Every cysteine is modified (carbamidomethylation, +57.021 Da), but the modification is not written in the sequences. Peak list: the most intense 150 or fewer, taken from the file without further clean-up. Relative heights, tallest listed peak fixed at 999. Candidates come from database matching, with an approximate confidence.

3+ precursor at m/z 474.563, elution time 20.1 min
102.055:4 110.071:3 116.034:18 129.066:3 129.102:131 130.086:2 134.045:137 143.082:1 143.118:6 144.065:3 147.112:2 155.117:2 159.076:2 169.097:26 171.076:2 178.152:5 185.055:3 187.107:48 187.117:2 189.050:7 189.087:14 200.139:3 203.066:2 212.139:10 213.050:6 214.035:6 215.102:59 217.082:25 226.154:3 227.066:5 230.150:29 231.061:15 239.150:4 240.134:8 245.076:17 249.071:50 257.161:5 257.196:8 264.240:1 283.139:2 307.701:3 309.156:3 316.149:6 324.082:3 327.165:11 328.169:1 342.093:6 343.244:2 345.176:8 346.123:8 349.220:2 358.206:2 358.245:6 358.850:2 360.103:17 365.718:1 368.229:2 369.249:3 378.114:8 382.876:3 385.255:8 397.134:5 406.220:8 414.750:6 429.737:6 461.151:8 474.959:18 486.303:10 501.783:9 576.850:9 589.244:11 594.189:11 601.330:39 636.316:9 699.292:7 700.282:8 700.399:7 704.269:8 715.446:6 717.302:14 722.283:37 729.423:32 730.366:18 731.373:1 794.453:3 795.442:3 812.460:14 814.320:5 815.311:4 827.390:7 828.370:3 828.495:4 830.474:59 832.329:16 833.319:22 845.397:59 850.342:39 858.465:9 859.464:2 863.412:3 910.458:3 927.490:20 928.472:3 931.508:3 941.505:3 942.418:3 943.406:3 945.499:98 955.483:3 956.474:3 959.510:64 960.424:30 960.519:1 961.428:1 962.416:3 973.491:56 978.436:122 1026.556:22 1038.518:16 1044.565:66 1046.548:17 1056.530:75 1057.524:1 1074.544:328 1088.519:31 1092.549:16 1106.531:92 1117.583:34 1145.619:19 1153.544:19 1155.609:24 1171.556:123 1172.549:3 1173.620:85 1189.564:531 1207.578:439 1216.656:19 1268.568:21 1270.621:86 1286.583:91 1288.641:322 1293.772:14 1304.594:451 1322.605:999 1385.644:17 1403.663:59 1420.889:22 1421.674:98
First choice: VDTKKQKTDEDD
Certainty: very high
Not ruled out: n/a
Modified residues: none; Bond coverage: 10 of 11; Protein: Prothymosin alpha (PTMA, P06454); Position in protein: 100-111; Organism: Homo sapiens; Stretches of unproven order: T8-D9
Peak assignments: 1322.605 -> y11+, 1189.564 -> y10-H2O+, 1304.594 -> y11-H2O+, 1207.578 -> y10+, 1288.641 -> b11+, 134.045 -> y1+, 978.436 -> y8+, 1421.674 -> prec+, 1106.531 -> y9+, 1270.621 -> b11-H2O+, 1173.620 -> b10+, 1044.565 -> b9+, 215.102 -> b2+, 249.071 -> y2+, 187.107 -> a2+, 850.342 -> y7+, 722.283 -> y6+, 1088.519 -> y9-H2O+, 960.424 -> y8-H2O+, 230.150 -> int(TK), 217.082 -> int(DT), 1155.609 -> b10-H2O+, 1026.556 -> b9-H2O+, 833.319 -> y7-NH3+, 1145.619 -> a10+, 116.034 -> y1-H2O+, 360.103 -> y3-H2O+, 245.076 -> int(DE), 832.329 -> y7-H2O+, 231.061 -> y2-H2O+, 189.087 -> int(DT-CO), 327.165 -> int(DTK-H2O), 594.189 -> y5+, 212.139 -> int(TK-H2O), 486.303 -> int(TKKQ), 345.176 -> int(DTK), 378.114 -> y3+, 704.269 -> y6-H2O+, 257.196 -> int(KK), 385.255 -> int(KKQ), 346.123 -> int(TDE), 461.151 -> int(TDED), 700.399 -> b6+, 414.750 -> b7++, 358.245 -> int(TKK), 316.149 -> b3+, 227.066 -> int(DE-H2O), 257.161 -> int(KQ), 828.495 -> b7+, 102.055 -> imm. E, 358.206 -> int(QKT), 961.428 -> y8-H2O+ isotope, 328.169 -> int(DTK-H2O) isotope

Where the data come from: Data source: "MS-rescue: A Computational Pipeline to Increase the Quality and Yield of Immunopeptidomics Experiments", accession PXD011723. Sample from Homo sapiens. The peptides were not produced by a protease digestion step. MS/MS acquired on Orbitrap Fusion Lumos.